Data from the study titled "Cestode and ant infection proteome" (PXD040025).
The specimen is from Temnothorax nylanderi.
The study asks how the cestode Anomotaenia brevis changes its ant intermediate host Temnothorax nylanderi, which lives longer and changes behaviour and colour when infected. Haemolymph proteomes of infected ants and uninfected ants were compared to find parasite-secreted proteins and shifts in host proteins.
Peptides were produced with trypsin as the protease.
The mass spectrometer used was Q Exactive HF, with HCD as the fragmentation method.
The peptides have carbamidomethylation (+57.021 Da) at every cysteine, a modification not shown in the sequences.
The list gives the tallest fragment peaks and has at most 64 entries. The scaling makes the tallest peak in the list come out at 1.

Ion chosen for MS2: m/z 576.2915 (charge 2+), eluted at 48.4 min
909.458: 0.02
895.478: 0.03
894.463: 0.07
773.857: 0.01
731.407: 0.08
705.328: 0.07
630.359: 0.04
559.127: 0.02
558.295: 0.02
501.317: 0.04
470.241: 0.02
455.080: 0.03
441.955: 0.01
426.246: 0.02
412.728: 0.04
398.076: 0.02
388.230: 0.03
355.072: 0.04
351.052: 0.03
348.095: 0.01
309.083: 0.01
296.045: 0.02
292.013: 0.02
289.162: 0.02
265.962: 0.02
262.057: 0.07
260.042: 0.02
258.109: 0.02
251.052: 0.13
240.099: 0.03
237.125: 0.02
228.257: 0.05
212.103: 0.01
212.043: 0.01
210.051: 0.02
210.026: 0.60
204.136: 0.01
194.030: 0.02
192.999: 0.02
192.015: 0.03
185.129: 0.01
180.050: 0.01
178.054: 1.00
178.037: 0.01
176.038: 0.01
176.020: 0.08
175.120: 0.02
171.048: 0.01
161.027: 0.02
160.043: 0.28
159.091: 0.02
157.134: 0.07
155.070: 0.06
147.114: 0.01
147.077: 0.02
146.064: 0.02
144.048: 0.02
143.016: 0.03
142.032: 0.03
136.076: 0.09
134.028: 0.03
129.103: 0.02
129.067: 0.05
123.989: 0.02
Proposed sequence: EQYTELVNR
Assignment confidence: 0.90
Molecular formula: C49H78N14O18; Calculated monoisotopic mass: 1150.5619 Da; Share of listed intensity explained: 12%; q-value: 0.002; Measured neutral mass: 1150.568 Da; Peptide ends: one end was not made by the enzyme; Order not shown by the fragments: E1-Q2
Matched peaks:
imm Y 136.076
y6 731.407
y7 894.463
y5 630.359
y4 501.317
b2-18 240.099
y3 388.230
y1 175.120
b2 258.109
y2 289.162